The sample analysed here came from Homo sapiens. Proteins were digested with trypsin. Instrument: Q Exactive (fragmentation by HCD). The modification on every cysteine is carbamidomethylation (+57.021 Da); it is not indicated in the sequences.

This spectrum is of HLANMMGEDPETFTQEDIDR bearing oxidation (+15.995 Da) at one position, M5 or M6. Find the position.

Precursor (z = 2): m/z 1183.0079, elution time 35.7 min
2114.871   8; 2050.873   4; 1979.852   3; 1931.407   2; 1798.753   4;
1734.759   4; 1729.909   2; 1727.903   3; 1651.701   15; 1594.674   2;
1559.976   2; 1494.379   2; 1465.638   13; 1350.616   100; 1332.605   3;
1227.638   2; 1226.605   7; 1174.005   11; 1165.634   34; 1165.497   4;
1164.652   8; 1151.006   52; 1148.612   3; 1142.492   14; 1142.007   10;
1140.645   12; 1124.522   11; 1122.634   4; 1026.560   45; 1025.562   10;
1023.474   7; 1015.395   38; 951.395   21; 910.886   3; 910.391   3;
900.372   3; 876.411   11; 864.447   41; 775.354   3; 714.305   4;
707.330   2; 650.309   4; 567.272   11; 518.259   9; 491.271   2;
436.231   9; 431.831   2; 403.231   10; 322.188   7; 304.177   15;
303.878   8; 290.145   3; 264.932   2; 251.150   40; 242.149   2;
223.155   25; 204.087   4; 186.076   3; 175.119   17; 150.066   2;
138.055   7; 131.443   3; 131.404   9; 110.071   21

Site assignment: M6 (HLANMM(ox)GEDPETFTQEDIDR). b(5) at 567.272 and y(15) at 1798.753: consistent with M6, not with M5.

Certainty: near certain
Ions assigned:
  110.07 imm(H)
  175.12 y(1)
  223.16 a(2)
  251.15 b(2)
  290.15 y(2)
  304.18 b(3)-H2O
  322.19 b(3)
  403.23 y(3)
  436.23 b(4)
  518.26 y(4)
  567.27 b(5)
  650.31 b(6)-CH4SO
  707.33 b(7)-CH4SO
  714.31 b(6)
  775.35 y(6)
  876.41 y(7)
  900.37 b(8)
  951.40 b(9)-CH4SO
  1015.40 b(9)
  1023.47 y(8)
  1124.52 y(9)
  1151.01 prec-CH4SO^2+
  1174.01 prec-H2O^2+
  1332.61 y(11)-H2O
  1350.62 y(11)
  1465.64 y(12)
  1594.67 y(13)
  1651.70 y(14)
  1798.75 y(15)
  2050.87 y(18)-CH4SO
  2114.87 y(18)